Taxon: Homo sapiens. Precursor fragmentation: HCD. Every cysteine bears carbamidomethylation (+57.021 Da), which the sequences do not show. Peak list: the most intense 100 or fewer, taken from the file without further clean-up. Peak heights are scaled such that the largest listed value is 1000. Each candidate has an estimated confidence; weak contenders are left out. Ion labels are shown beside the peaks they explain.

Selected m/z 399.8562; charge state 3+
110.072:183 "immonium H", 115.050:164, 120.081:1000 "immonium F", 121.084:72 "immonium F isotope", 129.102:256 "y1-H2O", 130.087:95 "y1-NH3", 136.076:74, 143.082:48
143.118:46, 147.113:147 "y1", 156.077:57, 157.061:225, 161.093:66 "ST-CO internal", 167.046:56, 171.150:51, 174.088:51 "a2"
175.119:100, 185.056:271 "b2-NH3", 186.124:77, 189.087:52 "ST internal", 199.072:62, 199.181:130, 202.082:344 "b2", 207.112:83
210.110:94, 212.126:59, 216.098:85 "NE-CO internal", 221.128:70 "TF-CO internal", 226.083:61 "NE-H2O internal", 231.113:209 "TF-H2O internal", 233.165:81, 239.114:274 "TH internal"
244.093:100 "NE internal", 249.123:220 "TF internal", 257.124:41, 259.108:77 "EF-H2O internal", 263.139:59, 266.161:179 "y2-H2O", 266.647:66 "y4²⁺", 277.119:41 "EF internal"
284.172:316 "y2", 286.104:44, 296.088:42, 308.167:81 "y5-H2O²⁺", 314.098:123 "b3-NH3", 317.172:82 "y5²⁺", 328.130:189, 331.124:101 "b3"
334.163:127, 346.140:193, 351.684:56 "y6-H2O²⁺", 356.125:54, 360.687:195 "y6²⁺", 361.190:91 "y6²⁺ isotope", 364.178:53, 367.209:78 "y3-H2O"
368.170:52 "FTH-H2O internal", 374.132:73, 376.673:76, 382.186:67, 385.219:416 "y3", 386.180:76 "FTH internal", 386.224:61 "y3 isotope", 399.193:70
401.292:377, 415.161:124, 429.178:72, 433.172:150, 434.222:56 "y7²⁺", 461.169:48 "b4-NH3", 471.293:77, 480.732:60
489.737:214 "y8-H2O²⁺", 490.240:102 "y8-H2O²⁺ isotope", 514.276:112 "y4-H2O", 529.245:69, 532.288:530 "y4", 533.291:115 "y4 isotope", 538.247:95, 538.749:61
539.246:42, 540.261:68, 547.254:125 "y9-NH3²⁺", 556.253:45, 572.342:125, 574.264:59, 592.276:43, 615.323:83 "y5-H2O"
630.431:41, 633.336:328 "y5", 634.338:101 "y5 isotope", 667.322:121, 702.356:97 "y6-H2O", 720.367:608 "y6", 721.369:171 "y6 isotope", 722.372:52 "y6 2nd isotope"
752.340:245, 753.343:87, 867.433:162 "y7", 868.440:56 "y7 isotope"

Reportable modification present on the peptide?
Modifications to report: none.

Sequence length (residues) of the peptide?
The peptide is 10 residues long.

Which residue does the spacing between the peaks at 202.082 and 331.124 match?
gap=129.042; residue=glutamate (E); residue mass=129.043

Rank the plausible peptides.
SNEFSTFTHK (99%)

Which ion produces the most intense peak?
The ion immonium F accounts for m/z 120.081: the immonium ion of phenylalanine.